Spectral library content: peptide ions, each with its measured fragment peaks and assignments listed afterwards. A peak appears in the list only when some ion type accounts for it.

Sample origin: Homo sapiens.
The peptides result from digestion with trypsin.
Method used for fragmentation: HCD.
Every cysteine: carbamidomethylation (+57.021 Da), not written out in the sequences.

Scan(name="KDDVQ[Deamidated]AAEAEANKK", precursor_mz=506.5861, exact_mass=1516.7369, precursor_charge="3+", ions=[(860.4459,23.4,"y8+"),(858.3824,29.0,"b8+"),(789.4083,48.1,"y7+"),(771.3975,28.0,"y7-H2O+"),(729.3400,57.6,"b7+"),(660.3663,100.0,"y6+"),(658.3026,97.2,"b6+"),(641.2747,13.8,"b6-NH3+"),(640.2937,15.1,"b6-H2O+"),(630.3096,13.2,"a6+"),(589.3290,59.3,"y5+"),(587.2656,67.6,"b5+"),(571.3180,16.3,"y5-H2O+"),(460.2867,74.6,"y4+"),(458.2234,39.2,"b4+"),(389.2503,28.0,"y3+"),(386.2024,25.6,"y7-H2O++"),(359.1555,18.4,"b3+"),(341.1449,15.9,"b3-H2O+"),(330.6868,16.5,"y6++"),(330.1291,17.0,"DDV internal"),(286.1635,13.7,"y5-H2O++"),(275.2072,36.3,"y2+"),(272.1236,18.0,"Q[Deamidated]AA internal"),(244.1287,28.3,"b2+"),(243.1443,25.4,"NK internal"),(226.1183,51.6,"b2-H2O+"),(201.0867,49.1,"Q[Deamidated]A internal"),(173.0919,33.0,"Q[Deamidated]A-CO internal"),(147.1126,26.0,"y1+"),(130.0860,16.5,"y1-NH3+"),(129.1020,91.3,"y1-H2O+")])
Confidence: near certain